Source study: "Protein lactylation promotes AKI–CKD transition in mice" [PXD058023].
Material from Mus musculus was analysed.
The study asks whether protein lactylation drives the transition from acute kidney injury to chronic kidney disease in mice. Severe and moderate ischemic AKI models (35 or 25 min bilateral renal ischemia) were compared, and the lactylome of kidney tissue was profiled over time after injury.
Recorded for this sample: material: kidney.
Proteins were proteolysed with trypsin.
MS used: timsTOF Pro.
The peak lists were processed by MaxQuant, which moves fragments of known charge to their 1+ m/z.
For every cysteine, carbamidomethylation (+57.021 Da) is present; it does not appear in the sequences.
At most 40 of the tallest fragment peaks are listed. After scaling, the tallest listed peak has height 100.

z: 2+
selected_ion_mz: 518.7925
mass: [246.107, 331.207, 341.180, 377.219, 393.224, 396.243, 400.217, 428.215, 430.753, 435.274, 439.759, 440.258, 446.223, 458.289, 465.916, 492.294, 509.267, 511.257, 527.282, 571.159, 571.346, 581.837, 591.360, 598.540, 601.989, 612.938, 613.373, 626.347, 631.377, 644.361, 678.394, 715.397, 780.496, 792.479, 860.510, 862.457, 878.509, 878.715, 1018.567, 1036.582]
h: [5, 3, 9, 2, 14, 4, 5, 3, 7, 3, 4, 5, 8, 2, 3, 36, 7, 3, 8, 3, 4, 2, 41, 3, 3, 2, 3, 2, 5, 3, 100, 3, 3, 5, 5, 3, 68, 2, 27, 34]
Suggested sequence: SASLSVVAFR - 99%
PTMs: none
Formula: C46H77N13O14
Error: -0.8 ppm
Share of listed intensity explained: 78%
Cleavages seen: 8 of 9
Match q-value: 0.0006
Source protein: Hepatitis A virus cellular receptor 1 homolog (Havcr1, Q5QNS5)
Location: 268-277
Organism: Mus musculus
Observed mass: 1035.570 Da
Order taken from the database: S1-A2
Explained peaks: 678.394 y6, 878.509 y8, 591.360 y5, 492.294 y4, 1036.582 prec, 393.224 y3, 341.180 b4-H2O, 446.223 b5, 527.282 b6-H2O, 430.753 y8-H2O²⁺, 246.107 b3, 439.759 y8²⁺, 396.243 y7²⁺, 715.397 b8, 862.457 b9, 428.215 b5-H2O, 644.361 b7, 626.347 b7-H2O